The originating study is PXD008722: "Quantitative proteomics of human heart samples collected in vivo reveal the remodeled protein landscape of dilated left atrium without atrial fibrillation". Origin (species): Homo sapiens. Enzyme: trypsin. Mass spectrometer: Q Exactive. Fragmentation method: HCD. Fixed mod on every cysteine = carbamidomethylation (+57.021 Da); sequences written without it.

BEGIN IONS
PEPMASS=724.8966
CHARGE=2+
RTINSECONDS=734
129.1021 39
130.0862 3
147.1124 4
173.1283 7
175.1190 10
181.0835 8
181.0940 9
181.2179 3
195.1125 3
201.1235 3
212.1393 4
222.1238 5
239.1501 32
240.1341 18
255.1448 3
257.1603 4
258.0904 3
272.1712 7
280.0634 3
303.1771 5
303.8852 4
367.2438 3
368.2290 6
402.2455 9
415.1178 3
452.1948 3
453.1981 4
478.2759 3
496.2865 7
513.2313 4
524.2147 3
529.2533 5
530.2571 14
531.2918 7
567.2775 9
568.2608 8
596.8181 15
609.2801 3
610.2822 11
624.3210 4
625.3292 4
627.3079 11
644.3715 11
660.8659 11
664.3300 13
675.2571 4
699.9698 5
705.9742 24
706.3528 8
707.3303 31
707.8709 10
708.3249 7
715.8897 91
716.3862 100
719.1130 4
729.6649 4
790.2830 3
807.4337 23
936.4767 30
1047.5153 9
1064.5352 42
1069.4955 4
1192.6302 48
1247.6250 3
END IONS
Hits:
* QKKQEYLEVQR, probability 0.99
Elemental formula: C63H105N19O20 | Theoretical neutral mass: 1447.7783 Da | Mass error: +0.2 ppm | Share of listed intensity explained: 61% | Backbone bonds with an ion: 10 of 10 | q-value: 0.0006 | Protein match: Hepatocyte growth factor-regulated tyrosine kinase substrate (HGS, O14964) | Organism: Homo sapiens | Residues whose order the peaks leave open: none
Ions assigned: 716.3862 -> prec-NH3²⁺, 715.8897 -> prec-H2O²⁺, 1192.6302 -> y9, 1064.5352 -> y8, 239.1501 -> b2-H2O, 936.4767 -> y7, 807.4337 -> y6, 240.1341 -> b2-NH3, 596.8181 -> y9²⁺, 644.3715 -> y5, 660.8659 -> y10²⁺, 175.1190 -> y1, 402.2455 -> y3, 1047.5153 -> y8-NH3, 531.2918 -> y4, 496.2865 -> b4-NH3, 368.2290 -> b3-NH3, 303.1771 -> y2, 625.3292 -> b5-NH3, 257.1603 -> b2, 367.2438 -> b3-H2O